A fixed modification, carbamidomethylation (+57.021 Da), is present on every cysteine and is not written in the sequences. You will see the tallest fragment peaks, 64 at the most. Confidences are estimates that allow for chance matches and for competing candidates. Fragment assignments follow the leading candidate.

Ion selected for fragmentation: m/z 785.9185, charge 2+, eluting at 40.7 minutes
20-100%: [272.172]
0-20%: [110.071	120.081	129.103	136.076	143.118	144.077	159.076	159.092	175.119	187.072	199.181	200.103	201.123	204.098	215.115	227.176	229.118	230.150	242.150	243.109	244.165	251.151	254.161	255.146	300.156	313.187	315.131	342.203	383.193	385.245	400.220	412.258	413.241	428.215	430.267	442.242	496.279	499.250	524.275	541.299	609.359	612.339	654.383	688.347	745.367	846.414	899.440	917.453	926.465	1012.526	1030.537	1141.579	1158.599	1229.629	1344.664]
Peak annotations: 272.17 (y_2), 917.45 (y_9), 342.20 (b_3), 199.18 (a_2), 1030.54 (y_10), 846.41 (y_8), 175.12 (y_1), 315.13 (int DAQ), 428.22 (int LDAQ), 227.18 (b_2), 745.37 (y_7), 541.30 (b_5), 255.15 (y_2-NH3), 413.24 (b_4), 200.10 (int AQ), 1158.60 (y_11), 187.07 (int DA), 313.19 (int AQL), 688.35 (y_6), 300.16 (int LDA), 229.12 (int LD), 1344.66 (y_13), 1229.63 (y_12), 524.28 (b_5-NH3), 242.15 (int QL), 654.38 (b_6), 201.12 (int LD-CO), 1141.58 (y_11-NH3), 159.08 (int TG), 254.16 (y_2-H2O), 899.44 (y_9-H2O), 385.25 (a_4), 1012.53 (y_10-H2O)
Proposed peptide: LLDAQLATGGIMDPR (99%)
Elemental formula: C67H115N19O22S
Error: +2.5 ppm
Share of listed intensity explained: 86%
Bond coverage: 10 of 14
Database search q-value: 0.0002

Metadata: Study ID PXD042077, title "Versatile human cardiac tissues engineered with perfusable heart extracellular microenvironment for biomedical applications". organism=Sus scrofa domesticus. The proteins were cleaved with trypsin. Fragmentation was carried out by HCD, with Q Exactive HF as the instrument.